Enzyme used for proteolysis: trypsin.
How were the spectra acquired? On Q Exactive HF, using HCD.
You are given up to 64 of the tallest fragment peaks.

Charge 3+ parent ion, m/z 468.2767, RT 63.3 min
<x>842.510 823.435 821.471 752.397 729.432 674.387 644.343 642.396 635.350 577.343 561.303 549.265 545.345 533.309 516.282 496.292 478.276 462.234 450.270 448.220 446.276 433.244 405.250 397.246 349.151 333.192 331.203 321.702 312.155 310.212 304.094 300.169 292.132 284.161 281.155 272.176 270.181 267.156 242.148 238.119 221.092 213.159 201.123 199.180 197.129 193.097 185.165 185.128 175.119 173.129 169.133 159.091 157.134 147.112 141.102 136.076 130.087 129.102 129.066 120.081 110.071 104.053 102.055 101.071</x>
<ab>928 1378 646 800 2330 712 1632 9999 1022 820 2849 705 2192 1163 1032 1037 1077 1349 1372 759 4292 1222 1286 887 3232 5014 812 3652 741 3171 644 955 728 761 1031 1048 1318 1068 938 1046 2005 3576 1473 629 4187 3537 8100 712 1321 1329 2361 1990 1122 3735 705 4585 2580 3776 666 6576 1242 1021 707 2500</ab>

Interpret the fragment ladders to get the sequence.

Converting the precursor at m/z 468.2767 (3+) to neutral mass gives 1401.808 Da.

y fragments, read from the C-terminus, starting with one water and one proton (19.018):
y1 147.112: +128.094 = K
y2 333.192: +186.080 = W
y3 446.276: +113.084 = L/I
y4 545.345: +99.069 = V
y5 642.396: +97.051 = P
y6 729.432: +87.036 = S
y7 842.510: +113.078 = L/I
Remaining mass between the last y ion and MH+: 560.31 = a gap, not read here

From a start of one proton (1.007), the b ions read from the N-terminal end:
b2 213.159: +212.152 = a gap, perhaps L/I + V
b3 270.181: +57.022 = G
b4 433.244: +163.063 = Y
b5 561.303: +128.059 = Q
b6 674.387: +113.084 = L/I

That gives (212.152 Da)GYQLSPVLWK; these steps do not settle the rest. Leu and Ile weigh the same, so both are written L.

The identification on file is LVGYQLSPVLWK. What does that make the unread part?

212.152 Da is LV, whose residues add up to 212.152.
Its calculated mass is 1401.802 Da, and the precursor gives 1401.808.

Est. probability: 0.99
Peak assignments: imm(Q) (101.07); y1-H2O (129.10); y1-NH3 (130.09); imm(Y) (136.08); y1 (147.11); imm(W) (159.09); internal-PV-CO (169.13); internal-LS-CO (173.13); a2 (185.17); internal-GY-CO (193.10); internal-PV (197.13); internal-LS (201.12); b2 (213.16); internal-GY (221.09); internal-QL (242.15); b3 (270.18); internal-LW-CO (272.18); internal-SPV (284.16); internal-YQ (292.13); internal-LW (300.17); internal-PVL (310.21); y5++ (321.70); y2 (333.19); internal-GYQ (349.15); internal-LSPV (397.25); a4 (405.25); b4 (433.24); y3 (446.28); internal-VGYQ (448.22); internal-GYQL (462.23); internal-PVLW (496.29); a5 (533.31); y4 (545.35); b5 (561.30); y5 (642.40); b6 (674.39); y6 (729.43); y7 (842.51)